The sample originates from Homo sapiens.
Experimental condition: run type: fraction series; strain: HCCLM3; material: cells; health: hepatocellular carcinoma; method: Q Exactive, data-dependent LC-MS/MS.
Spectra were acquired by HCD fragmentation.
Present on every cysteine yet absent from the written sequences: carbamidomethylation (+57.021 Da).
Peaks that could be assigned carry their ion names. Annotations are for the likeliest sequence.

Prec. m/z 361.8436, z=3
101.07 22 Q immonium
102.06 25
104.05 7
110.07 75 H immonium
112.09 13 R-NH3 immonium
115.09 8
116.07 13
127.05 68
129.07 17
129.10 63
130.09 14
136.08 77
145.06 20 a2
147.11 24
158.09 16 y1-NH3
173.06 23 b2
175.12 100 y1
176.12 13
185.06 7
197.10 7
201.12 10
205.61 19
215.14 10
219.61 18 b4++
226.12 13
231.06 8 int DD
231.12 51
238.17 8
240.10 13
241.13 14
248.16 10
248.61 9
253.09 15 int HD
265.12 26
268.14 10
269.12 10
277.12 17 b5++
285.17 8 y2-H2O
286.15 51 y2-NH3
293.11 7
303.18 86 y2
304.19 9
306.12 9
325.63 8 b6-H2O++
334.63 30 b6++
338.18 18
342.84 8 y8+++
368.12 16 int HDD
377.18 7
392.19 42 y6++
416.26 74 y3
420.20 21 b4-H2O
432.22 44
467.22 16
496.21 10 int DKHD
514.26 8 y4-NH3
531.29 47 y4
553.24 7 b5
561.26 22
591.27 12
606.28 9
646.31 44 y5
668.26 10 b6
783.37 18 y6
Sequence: GDKHDDLQR
P(correct): 99%
Alternatives: none found
PTMs: none
Theoretical neutral mass: 1082.5105 Da
Precursor error: -1.4 ppm
Intensity explained: 54%
Backbone bonds with an ion: 8 of 8
Protein: Replication termination factor 2 (RTF2, Q9BY42)
Position in protein: 108-116
Taxon: Homo sapiens
Measured neutral mass: 1082.509 Da